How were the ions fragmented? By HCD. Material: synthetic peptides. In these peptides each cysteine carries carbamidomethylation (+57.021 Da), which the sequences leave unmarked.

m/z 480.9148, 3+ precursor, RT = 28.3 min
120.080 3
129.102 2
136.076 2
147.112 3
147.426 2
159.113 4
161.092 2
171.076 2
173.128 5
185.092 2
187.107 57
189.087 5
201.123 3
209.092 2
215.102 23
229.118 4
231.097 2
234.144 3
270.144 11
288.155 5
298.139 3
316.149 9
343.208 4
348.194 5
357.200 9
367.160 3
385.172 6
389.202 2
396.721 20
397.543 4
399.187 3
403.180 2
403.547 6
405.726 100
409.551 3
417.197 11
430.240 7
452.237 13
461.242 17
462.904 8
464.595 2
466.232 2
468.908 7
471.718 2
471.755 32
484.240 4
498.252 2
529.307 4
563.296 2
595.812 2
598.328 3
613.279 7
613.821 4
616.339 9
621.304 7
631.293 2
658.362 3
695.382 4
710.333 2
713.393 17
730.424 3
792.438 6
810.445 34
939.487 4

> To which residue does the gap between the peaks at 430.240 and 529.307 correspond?
The gap equals 99.067 and corresponds to valine (V), which has a residue mass of 99.068.

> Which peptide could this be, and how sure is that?
DVTSVEPPSVSPAR (almost certain)

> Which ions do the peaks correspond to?
161.092 internal TS-CO; 171.076 internal TS-H2O; 173.128 internal VT-CO; 185.092 internal PS; 187.107 a2; 189.087 internal TS; 201.123 internal VT; 215.102 b2; 229.118 internal VE; 288.155 a3; 298.139 b3-H2O; 316.149 b3; 343.208 y3; 348.194 y7-H2O++; 357.200 y7++; 385.172 b4-H2O; 396.721 y8-H2O++; 403.180 b4; 405.726 y8++; 409.551 y12+++; 417.197 internal TSVE; 430.240 y4; 461.242 y9-H2O++; 484.240 b5-H2O; 529.307 y5; 563.296 y11++; 598.328 y6-H2O; 613.279 b6-H2O; 613.821 y12++; 616.339 y6; 631.293 b6; 695.382 y7-H2O; 710.333 b7-H2O; 713.393 y7; 792.438 y8-H2O; 810.445 y8; 939.487 y9